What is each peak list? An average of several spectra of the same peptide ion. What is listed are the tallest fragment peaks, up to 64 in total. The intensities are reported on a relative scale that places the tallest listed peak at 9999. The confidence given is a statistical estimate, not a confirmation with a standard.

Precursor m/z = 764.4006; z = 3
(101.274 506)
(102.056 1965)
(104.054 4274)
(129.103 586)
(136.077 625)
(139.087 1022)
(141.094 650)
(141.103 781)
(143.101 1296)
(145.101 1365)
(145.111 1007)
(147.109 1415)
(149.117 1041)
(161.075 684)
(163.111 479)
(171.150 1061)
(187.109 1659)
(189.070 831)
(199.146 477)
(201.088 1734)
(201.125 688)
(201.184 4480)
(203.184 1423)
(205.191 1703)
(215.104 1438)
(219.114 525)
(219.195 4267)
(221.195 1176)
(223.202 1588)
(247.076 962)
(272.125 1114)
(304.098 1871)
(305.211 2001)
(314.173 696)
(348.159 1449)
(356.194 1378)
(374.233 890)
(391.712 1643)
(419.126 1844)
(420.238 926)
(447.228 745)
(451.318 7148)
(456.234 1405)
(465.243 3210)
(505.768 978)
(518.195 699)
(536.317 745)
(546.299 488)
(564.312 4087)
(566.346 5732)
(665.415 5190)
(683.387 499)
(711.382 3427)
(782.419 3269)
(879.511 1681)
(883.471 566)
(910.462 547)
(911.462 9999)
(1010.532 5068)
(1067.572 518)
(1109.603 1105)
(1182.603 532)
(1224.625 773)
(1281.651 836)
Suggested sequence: (+304.21)-C(+57.02)VFAEVVDGMDVVDK(+304.21) (confident, 99%)
Mods: an iTRAQ 8-plex tag on the N-terminus, carbamidomethylation on C1 and an iTRAQ 8-plex tag on K15 | Molecular formula: C86[13C]14H163N23[15N]2O31S2 | Bond coverage: 13 of 14
Identified fragments: 451.318 -> y1, 566.346 -> y2, 665.415 -> y3, 879.511 -> y5, 1067.572 -> y7, 1182.603 -> y8, 465.243 -> b1, 564.312 -> b2, 711.382 -> b3, 782.419 -> b4, 911.462 -> b5, 1010.532 -> b6, 1109.603 -> b7, 1224.625 -> b8, 1281.651 -> b9, 374.233 -> y4-NH3 2+, 546.299 -> b2-H2O, 536.317 -> a2, 683.387 -> a3, 883.471 -> a5, 161.075 -> int(GM-CO), 171.150 -> int(VV-CO), 187.109 -> int(VD-CO), 189.070 -> int(GM), 199.146 -> int(VV), 201.088 -> int(AE), 215.104 -> int(VD), 219.114 -> int(FA), 247.076 -> int(MD), 272.125 -> int(VDG), 304.098 -> int(DGM), 314.173 -> int(VVD), 348.159 -> int(FAE), 419.126 -> int(DGMD), 447.228 -> int(VFAE), 102.056 -> immonium E, 104.054 -> immonium M, 305.211 -> whole tag

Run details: The biological material was derived from Escherichia coli. Fragmentation technique: HCD.